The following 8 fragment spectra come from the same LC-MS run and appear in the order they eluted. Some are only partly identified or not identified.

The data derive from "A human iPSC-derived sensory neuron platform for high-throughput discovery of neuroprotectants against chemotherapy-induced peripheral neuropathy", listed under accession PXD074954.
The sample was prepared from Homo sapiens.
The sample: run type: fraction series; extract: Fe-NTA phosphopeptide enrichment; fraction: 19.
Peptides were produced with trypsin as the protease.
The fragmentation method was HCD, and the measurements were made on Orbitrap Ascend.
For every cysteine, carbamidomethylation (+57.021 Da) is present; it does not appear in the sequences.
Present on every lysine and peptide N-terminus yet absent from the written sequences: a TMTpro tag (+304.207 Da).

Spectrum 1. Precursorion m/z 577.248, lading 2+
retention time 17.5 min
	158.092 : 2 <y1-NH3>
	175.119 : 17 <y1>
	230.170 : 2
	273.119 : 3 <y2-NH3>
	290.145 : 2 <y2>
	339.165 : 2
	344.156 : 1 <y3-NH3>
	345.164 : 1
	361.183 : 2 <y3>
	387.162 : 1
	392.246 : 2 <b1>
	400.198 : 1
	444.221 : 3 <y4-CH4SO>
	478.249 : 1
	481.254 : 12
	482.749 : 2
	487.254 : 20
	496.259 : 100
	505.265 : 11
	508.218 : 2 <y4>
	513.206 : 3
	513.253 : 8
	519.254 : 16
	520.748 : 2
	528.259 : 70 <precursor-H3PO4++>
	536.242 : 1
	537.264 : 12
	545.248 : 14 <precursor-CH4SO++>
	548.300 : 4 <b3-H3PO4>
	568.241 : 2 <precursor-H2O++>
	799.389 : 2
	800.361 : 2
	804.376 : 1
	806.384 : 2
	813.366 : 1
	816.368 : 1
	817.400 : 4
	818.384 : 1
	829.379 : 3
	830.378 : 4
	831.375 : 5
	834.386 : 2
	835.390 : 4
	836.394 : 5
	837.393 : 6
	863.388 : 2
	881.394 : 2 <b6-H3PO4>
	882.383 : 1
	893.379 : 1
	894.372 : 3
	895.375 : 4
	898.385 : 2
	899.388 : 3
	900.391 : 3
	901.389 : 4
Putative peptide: SSS(+79.97)M(+15.99)ADR (confidence 50%); or SS(+79.97)SM(+15.99)ADR (confidence 45%)
Protein match: BAG family molecular chaperone regulator 2 (BAG2, O95816) | Residues: 18-24 | Protein's organism: Homo sapiens | Observed mass: 1152.481 Da

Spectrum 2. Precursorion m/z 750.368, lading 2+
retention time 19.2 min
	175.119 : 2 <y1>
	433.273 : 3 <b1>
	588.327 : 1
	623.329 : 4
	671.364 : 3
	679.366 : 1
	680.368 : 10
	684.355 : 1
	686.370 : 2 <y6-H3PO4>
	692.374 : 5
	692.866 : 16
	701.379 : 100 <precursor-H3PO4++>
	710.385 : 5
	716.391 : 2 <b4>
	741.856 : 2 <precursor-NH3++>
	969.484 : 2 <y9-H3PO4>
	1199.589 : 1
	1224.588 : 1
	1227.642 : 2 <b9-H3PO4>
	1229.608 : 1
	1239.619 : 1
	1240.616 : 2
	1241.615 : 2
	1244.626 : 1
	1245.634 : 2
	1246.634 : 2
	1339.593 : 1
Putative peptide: QGPET(+79.97)GRQSR (confidence 45%); or QGPETGRQS(+79.97)R (confidence 45%)
Protein match: Radial spoke head protein 4 homolog A (RSPH4A, Q5TD94) | Residues: 47-56 | Protein's organism: Homo sapiens | Observed mass: 1498.721 Da

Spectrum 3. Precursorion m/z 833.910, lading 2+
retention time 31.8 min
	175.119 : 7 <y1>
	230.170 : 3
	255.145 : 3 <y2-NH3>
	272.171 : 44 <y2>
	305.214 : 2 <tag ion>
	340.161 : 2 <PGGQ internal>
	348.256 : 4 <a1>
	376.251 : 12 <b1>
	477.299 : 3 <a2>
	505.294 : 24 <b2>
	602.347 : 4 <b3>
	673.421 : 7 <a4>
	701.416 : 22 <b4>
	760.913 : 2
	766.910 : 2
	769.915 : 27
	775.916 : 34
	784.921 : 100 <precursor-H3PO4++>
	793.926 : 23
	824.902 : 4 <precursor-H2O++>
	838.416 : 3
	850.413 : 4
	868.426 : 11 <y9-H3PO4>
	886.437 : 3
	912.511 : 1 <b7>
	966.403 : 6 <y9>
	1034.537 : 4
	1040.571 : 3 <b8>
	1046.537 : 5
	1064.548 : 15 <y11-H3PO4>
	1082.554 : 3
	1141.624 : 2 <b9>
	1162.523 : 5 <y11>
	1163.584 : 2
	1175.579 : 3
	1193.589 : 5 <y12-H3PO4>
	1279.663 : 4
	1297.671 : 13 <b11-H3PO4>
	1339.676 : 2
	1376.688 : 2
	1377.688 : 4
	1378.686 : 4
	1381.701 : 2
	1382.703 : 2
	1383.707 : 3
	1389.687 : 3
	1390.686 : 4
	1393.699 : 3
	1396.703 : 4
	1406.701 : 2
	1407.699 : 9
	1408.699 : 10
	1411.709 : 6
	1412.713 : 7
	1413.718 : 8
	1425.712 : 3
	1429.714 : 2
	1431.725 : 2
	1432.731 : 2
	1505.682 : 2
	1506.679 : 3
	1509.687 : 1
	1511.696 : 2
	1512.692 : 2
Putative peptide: AEPVPGGQTSS(+79.97)PR (confidence 95%)
Calculated mass: 1665.8048 Da | Backbone bonds with an ion: 9 of 12 | Protein match: PDZ domain-containing protein 2 (PDZD2, O15018) | Residues: 1472-1484 | Protein's organism: Homo sapiens | Observed mass: 1665.805 Da | Order not fixed by the main ion series: P5-G7, S10-S11

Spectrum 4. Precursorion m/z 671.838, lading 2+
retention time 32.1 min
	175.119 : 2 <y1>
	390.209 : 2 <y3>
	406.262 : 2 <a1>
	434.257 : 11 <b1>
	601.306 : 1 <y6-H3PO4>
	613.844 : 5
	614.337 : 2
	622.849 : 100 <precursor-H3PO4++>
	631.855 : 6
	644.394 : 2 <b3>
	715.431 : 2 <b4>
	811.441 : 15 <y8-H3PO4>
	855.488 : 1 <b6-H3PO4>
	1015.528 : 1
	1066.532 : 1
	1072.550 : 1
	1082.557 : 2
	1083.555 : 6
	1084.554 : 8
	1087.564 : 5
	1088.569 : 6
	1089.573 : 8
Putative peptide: EPIAAS(+79.97)TNR (confidence 98%)
Calculated mass: 1341.6614 Da | Backbone bonds with an ion: 5 of 8 | Protein match: Spectrin alpha chain, non-erythrocytic 1 (SPTAN1, Q13813) | Residues: 804-812 | Protein's organism: Homo sapiens | Observed mass: 1341.661 Da | Order not fixed by the main ion series: P2-I3, A5-S6, T7-N8

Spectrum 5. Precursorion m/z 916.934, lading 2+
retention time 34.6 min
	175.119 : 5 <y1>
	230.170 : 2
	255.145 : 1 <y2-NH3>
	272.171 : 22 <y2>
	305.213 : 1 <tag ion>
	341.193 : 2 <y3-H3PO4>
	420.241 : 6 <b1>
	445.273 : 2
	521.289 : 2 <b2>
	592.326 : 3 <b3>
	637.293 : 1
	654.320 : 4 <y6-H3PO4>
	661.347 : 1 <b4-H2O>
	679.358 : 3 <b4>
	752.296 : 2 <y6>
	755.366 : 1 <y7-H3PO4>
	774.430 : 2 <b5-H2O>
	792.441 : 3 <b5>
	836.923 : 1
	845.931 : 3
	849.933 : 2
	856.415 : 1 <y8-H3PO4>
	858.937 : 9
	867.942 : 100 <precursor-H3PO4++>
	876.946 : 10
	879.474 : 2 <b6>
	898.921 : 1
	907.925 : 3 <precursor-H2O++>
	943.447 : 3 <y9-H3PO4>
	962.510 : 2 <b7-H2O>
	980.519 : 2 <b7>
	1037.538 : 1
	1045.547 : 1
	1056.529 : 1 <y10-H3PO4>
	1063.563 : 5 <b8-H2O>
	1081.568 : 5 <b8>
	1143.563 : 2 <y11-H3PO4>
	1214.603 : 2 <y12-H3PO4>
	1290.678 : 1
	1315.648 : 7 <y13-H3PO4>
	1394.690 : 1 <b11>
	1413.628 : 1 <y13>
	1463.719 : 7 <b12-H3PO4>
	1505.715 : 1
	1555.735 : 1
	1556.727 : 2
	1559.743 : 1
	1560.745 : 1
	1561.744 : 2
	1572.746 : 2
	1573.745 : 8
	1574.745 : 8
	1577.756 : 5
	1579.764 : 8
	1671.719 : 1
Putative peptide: DTASLSTTPSES(+79.97)PR (confidence 99%)
Calculated mass: 1831.8525 Da | Backbone bonds with an ion: 11 of 13 | Protein match: Gephyrin (GPHN, Q9NQX3) | Residues: 259-272 | Protein's organism: Homo sapiens | Observed mass: 1831.853 Da | Order not fixed by the main ion series: P9-E11

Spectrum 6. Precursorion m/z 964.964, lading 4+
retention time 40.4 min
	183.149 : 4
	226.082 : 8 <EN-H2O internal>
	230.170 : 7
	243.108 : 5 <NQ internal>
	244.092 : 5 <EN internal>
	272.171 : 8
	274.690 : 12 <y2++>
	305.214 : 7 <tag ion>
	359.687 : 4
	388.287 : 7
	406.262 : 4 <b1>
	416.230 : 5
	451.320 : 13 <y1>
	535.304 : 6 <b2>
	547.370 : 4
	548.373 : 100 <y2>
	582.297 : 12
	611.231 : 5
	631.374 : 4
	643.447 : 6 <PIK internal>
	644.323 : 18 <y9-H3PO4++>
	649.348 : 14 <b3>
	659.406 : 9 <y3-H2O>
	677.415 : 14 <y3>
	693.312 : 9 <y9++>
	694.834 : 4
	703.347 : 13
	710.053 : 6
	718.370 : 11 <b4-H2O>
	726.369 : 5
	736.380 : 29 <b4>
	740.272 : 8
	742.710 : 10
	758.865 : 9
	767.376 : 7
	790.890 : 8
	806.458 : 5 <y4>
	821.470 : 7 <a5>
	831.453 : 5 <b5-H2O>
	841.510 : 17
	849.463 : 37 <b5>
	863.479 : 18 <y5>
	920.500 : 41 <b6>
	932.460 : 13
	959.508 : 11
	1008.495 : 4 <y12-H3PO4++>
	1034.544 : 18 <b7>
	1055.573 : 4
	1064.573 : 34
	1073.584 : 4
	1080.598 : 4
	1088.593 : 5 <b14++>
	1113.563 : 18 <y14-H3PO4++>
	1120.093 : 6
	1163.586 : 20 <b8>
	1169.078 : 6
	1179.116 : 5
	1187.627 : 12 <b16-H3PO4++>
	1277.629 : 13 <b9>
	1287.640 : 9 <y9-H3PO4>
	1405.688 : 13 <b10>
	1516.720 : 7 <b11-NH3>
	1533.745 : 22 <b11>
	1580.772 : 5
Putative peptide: TENSLANENQQPIKS(+79.97)EPES(+79.97)EGEEPK (confidence 99%)
Calculated mass: 3855.8274 Da | Backbone bonds with an ion: 18 of 24 | Protein match: Lysine-specific demethylase 2B (KDM2B, Q8NHM5) | Residues: 961-985 | Protein's organism: Homo sapiens | Observed mass: 3855.827 Da | Order not fixed by the main ion series: P12-K14, S15-E16, P17-E20

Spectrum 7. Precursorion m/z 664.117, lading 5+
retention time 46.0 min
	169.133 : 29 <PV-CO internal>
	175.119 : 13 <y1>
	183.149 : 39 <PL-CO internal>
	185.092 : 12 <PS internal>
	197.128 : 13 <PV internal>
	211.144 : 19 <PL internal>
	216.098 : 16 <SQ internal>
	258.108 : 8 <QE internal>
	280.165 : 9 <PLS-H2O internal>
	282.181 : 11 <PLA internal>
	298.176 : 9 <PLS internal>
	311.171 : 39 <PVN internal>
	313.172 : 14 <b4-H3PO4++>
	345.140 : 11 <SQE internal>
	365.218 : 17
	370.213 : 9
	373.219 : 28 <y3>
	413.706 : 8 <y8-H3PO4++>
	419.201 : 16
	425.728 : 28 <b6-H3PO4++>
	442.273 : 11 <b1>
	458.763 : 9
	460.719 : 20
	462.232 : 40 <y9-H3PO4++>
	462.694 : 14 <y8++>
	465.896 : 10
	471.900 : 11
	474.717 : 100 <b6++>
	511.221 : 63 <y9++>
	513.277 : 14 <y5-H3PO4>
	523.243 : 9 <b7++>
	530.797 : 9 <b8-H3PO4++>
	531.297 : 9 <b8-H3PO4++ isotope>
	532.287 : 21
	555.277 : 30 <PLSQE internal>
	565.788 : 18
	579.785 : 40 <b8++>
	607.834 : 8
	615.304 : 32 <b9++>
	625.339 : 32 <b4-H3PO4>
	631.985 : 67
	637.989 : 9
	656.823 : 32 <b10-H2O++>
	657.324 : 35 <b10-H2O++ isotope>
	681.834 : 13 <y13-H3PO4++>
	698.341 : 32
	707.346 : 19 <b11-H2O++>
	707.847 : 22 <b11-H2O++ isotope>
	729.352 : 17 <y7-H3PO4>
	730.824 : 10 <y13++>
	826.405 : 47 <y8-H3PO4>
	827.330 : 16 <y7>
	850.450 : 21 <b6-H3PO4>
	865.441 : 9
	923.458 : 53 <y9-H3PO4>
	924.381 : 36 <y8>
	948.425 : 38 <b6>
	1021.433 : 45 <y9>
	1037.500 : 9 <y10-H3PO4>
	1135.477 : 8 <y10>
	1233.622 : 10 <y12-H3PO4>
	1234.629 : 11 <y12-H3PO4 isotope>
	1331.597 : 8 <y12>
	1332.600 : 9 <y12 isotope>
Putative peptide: HGGS(+79.97)PQPLATTPLSQEPVNPPSEAS(+79.97)PTR (confidence 95%)
Calculated mass: 3315.5499 Da | Backbone bonds with an ion: 13 of 27 | Protein match: Serine/arginine repetitive matrix protein 2 (SRRM2, Q9UQ35) | Residues: 374-401 | Protein's organism: Homo sapiens | Observed mass: 3315.549 Da | Order not fixed by the main ion series: G2-Q6, T10-Q15, P17-V18, S22-S25, P26-T27

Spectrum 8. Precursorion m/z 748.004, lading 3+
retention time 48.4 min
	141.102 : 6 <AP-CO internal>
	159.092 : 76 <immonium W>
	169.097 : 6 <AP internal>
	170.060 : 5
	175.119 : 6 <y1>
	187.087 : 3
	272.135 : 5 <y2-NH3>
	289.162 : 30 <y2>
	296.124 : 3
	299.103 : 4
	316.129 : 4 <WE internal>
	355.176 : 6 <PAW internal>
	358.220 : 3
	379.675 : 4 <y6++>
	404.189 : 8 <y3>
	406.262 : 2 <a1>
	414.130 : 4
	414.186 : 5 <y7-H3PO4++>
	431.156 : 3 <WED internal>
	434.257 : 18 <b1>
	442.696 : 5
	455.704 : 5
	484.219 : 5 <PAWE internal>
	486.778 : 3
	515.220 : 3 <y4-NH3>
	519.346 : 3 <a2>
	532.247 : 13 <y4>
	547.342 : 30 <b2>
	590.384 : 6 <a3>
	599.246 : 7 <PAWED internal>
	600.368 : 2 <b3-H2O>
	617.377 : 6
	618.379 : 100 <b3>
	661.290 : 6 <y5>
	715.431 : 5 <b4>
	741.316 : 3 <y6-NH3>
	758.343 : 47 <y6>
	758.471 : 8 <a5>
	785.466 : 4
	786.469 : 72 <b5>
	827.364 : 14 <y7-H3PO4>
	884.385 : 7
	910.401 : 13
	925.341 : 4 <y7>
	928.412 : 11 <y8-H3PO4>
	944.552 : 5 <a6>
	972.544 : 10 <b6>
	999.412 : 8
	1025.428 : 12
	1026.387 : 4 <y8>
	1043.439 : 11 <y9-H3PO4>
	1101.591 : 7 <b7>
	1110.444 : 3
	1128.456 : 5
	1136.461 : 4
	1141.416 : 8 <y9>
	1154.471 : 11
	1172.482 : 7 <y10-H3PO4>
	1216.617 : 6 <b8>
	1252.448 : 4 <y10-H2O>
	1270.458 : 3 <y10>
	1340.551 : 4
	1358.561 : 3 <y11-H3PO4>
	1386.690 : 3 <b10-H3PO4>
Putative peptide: ELAPAWEDTS(+79.97)PEQDNR (confidence 99%)
Calculated mass: 2240.9912 Da | Backbone bonds with an ion: 15 of 15 | Protein match: Microtubule-associated protein 1A (MAP1A, P78559) | Residues: 1666-1681 | Protein's organism: Homo sapiens | Observed mass: 2240.990 Da | Order not fixed by the main ion series: none